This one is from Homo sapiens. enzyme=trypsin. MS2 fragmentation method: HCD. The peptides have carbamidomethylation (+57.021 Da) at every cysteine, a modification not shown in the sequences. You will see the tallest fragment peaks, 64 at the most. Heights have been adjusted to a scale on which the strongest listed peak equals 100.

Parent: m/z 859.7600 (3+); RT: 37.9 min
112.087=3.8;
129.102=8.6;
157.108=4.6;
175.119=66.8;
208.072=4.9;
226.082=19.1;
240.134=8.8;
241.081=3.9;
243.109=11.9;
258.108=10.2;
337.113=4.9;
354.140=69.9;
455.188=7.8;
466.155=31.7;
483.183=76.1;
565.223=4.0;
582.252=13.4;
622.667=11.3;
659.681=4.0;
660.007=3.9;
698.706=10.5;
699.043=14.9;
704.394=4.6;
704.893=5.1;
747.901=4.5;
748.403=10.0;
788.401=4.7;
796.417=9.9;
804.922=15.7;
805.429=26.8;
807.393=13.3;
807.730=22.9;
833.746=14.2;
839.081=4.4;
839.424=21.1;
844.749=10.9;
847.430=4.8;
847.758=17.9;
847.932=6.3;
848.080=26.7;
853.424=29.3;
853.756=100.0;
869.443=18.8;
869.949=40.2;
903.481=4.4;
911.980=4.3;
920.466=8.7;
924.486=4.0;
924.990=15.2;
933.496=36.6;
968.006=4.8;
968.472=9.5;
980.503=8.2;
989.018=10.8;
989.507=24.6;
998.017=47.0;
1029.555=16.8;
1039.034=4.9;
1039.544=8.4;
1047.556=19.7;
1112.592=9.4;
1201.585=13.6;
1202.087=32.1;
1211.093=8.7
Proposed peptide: [Gln->pyro-Glu]-QNQEVEKENSHFFVATFVRER
Certainty: probable, 90%
Runners-up: none
PTMs: cyclisation to pyroglutamate on the N-terminus; Chemical formula: C114H169N33O36; Calculated monoisotopic mass: 2576.2408 Da; Precursor error: +6.7 ppm; Share of listed intensity explained: 55%; Cleavages seen: 8 of 20; Protein: Tubulin-specific chaperone C (TBCC, Q15814); Residues: 48-68; Organism: Homo sapiens; Residues whose order the peaks leave open: Q1-N2, E6-K7, S10-E20
Peak labels: imm. R-17 at 112.087; y1-18 at 157.108; y1 at 175.119; b2-18 at 208.072; b2 at 226.082; internal NQ at 243.109; internal QE at 258.108; b3-17 at 337.113; b3 at 354.140; a4 at 455.188; b4-17 at 466.155; b4 at 483.183; b5-17 at 565.223; b5 at 582.252; y12^2+ at 748.403; y13-18^2+ at 796.417; y13^2+ at 805.429; precursor-18^3+ at 853.756; y14^2+ at 869.949; y15-18^2+ at 924.990; y16-18^2+ at 989.507; y17-18^2+ at 1039.034; y17-17^2+ at 1039.544; b20^2+ at 1202.087